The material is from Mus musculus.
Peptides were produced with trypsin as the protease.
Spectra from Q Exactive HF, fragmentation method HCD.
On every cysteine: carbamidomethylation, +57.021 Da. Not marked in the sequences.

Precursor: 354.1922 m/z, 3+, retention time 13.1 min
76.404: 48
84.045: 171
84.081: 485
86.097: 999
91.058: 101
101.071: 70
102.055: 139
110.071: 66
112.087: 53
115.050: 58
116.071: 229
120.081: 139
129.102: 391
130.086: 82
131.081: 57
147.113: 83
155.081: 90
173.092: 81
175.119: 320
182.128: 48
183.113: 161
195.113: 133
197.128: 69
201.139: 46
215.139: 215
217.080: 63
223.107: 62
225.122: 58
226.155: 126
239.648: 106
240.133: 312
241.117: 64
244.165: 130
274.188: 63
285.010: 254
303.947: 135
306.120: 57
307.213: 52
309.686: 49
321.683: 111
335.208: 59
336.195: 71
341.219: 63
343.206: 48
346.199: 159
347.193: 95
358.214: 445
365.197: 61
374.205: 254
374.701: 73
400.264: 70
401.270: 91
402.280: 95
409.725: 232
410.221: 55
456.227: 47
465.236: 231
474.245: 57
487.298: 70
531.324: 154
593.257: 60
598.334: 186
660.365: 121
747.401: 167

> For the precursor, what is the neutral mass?
1059.555 Da, the result of (m/z minus 1.00728) times 3.

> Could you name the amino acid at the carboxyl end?
That is arginine (R).

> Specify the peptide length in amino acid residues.
The peptide has 9 residues.

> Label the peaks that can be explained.
  175.119 y1 +R
  274.188 y2 +V
  402.280 y3 +K
  531.324 y4 +E
  660.365 y5 +E
  747.401 y6 +S
  374.205 y6^2+
  409.725 y7^2+ +A
  474.245 y8^2+ +E
  321.683 y5-H2O^2+
  365.197 y6-H2O^2+
  465.236 y8-H2O^2+
  225.122 b2-H2O
  215.139 a2
  84.045 Imm-E-H2O
  84.081 Imm-K-NH3
  86.097 Imm-L/I
  102.055 Imm-E
  112.087 Imm-R-NH3

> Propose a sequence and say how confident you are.
1. LEASEEKVR: secure, 99%